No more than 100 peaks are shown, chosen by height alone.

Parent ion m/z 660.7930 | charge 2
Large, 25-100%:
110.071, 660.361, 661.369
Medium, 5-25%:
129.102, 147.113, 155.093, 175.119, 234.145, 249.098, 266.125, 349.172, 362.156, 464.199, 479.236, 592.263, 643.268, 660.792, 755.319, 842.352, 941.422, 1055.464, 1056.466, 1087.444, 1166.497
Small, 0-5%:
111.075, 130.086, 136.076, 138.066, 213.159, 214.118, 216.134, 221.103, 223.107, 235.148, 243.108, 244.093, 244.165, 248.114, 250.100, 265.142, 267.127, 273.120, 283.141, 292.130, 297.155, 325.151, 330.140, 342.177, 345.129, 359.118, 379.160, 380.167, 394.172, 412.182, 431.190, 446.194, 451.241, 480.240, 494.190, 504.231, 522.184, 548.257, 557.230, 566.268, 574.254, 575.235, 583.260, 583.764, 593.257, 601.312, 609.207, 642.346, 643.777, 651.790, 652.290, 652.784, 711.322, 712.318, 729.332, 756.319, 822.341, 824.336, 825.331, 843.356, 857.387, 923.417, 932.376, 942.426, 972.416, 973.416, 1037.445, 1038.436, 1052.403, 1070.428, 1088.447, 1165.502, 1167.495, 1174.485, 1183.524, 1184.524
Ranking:
1) HQNVSYQDDSK, near certain
Molecular formula: C54H81N17O22
Intensity explained: 61%
Bonds covered: 10 of 10
Protein: L-aminoadipate-semialdehyde dehydrogenase-phosphopantetheinyl transferase (Aasdhppt, Q9CQF6)
Species: Mus musculus
Order not shown by the fragments: none
Fragment matches: imm(H) 110.071; imm(H) isotope 111.075; y1-H2O 129.102; y1-NH3 130.086; imm(Y) 136.076; y1 147.113; int NV 214.118; y2-H2O 216.134; y2 234.145; y2 isotope 235.148; int QN 243.108; int QD 244.093; b2-H2O 248.114; b2-NH3 249.098; b2-NH3 isotope 250.100; b2 266.125; b2 isotope 267.127; int YQ 292.130; int QNV 342.177; y3 349.172; int QDD 359.118; b3-H2O 362.156; int SYQ 379.160; b3 380.167; a4 451.241; y4 464.199; b4 479.236; b4 isotope 480.240; int SYQD 494.190; int YQDD 522.184; b5-H2O 548.257; b5 566.268; y5-NH3 575.235; y10-H2O(2+) 583.260; y10-H2O(2+) isotope 583.764; y5 592.263; precursor-H2O(2+) 651.790; precursor-H2O(2+) isotope 652.290; precursor(2+) 660.792; b6-H2O 711.322; b6 729.332; y6 755.319; y6 isotope 756.319; y7-H2O 824.336; y7 842.352; y7 isotope 843.356; b7 857.387; y8-H2O 923.417; y8 941.422; y8 isotope 942.426; b8 972.416; b8 isotope 973.416; y9-H2O 1037.445; y9-NH3 1038.436; y9 1055.464; y9 isotope 1056.466; b9 1087.444; b9 isotope 1088.447; y10-H2O 1165.502; y10-NH3 1166.497; y10-NH3 isotope 1167.495; b10 1174.485; y10 1183.524; y10 isotope 1184.524

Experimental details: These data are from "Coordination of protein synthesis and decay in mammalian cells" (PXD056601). The analysed material came from Mus musculus. The enzyme used for digestion was trypsin. These are HCD spectra acquired on Orbitrap Exploris 480.